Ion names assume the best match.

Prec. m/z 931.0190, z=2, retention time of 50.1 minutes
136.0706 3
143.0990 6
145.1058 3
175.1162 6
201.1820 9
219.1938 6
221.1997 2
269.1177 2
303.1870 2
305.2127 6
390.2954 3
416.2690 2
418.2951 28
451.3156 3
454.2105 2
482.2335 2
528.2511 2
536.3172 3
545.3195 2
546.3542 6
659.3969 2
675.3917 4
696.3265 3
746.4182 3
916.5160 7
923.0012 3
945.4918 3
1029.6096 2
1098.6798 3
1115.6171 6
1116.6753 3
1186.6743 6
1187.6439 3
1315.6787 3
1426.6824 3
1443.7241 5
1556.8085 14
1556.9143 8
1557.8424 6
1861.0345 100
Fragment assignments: [(175.1162, "y1+"), (416.2690, "y3+"), (945.4918, "y8+"), (1115.6171, "y10+"), (1315.6787, "y12+"), (1443.7241, "y13+"), (418.2951, "b1+"), (546.3542, "b2+"), (675.3917, "b3+"), (1029.6096, "b7+"), (1116.6753, "b8+"), (390.2954, "a1+"), (1861.0345, "precursor+"), (305.2127, "intact tag")]
Potential peptides:
* (itraq8)-LQEAGILSAEELQR (very high)
Calculated mass: 1860.0259 Da
Precursor error: -1.3 ppm
Share of listed intensity explained: 62%
Cleavages seen: 9 of 13
Taxon: Homo sapiens
Order not fixed by the main ion series: G5-I6, A9-E11, L12-Q13

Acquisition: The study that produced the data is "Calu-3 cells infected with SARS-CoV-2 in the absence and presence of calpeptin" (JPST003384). Organism(s): Homo sapiens. The study examines how the proteome of the human lung adenocarcinoma cell line Calu-3 changes on SARS-CoV-2 infection. Infection was done with and without calpeptin, a cysteine protease inhibitor that acts on the viral protease Mpro and on host cathepsin L and calpain. Each sample was fractionated, apparently by cation exchange, and the fractions were analysed by LC-MS/MS. Digestion of the proteins employed trypsin. Spectrometer: TripleTOF 5600.